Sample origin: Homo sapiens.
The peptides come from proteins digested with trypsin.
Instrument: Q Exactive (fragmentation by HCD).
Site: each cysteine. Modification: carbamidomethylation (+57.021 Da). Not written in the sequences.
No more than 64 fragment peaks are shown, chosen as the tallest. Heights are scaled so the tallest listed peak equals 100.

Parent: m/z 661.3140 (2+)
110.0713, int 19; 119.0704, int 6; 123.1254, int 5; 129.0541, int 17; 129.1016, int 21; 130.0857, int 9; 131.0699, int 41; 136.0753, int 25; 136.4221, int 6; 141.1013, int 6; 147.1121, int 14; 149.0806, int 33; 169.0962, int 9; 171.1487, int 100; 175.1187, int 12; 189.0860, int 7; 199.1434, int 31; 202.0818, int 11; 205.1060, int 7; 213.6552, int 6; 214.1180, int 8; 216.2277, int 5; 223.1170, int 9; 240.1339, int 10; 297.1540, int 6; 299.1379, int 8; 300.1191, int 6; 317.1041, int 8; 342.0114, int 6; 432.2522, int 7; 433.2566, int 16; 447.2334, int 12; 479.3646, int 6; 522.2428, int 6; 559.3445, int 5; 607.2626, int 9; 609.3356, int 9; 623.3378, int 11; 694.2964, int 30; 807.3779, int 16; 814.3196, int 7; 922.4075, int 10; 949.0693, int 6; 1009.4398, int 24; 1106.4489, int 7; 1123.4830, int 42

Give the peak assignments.
147.1121 = y1; 447.2334 = y3; 607.2626 = y4; 694.2964 = y5; 807.3779 = y6; 922.4075 = y7; 1009.4398 = y8; 1123.4830 = y9; 199.1434 = b2; 129.1016 = y1-H2O; 130.0857 = y1-NH3; 1106.4489 = y9-NH3; 171.1487 = a2; 202.0818 = int. NS; 214.1180 = int. VN; 110.0713 = H immonium; 136.0753 = Y immonium

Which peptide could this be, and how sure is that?
#1 VVNSDISCHYK - 99%

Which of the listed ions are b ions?
b2.

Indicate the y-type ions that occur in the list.
y1, y3, y4, y5, y6, y7, y8 and y9.

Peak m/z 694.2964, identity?
The peak at m/z 694.2964 comes from y5, that is, the last 5 residues (SCHYK), charge 1+.